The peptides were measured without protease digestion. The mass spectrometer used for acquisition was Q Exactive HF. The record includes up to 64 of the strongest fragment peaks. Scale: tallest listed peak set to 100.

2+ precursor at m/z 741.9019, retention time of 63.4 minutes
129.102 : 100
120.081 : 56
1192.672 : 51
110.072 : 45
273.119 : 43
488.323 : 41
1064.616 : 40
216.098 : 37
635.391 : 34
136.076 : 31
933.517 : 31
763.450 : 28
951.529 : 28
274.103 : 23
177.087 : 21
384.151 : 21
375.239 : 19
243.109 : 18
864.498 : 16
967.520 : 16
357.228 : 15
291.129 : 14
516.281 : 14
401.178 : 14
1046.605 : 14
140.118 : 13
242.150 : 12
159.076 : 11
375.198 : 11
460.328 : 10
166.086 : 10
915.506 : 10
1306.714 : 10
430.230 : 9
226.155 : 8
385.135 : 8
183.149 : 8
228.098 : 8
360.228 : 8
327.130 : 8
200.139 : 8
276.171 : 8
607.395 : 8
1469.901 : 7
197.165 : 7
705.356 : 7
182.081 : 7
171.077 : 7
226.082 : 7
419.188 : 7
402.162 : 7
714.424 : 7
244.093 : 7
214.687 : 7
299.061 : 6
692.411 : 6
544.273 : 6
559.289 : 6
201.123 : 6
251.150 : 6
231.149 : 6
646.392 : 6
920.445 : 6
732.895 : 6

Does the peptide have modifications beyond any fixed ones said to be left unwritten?
No modifications to list.

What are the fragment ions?
120.08 = imm F | 1192.67 = b11 | 273.12 = y3-H2O | 488.32 = b4 | 1064.62 = b10 | 216.10 = internal NT | 635.39 = b5 | 933.52 = b9-H2O | 763.45 = b7 | 951.53 = b9 | 274.10 = y3-NH3 | 177.09 = y2 | 375.24 = b3 | 243.11 = internal QN | 864.50 = b8 | 357.23 = b3-H2O | 291.13 = y3 | 401.18 = y4-H2O | 1046.61 = b10-H2O | 242.15 = internal LQ | 159.08 = y2-H2O | 460.33 = a4 | 1306.71 = b12 | 430.23 = internal TSLQ | 360.23 = internal FVI | 276.17 = b2 | 607.40 = a5 | 419.19 = y4 | 402.16 = y4-NH3 | 692.41 = b6 | 201.12 = internal SL | 732.90 = precursor-H2O 2+

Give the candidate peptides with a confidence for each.
- KFVIFGATSLQNTG, secure, 99%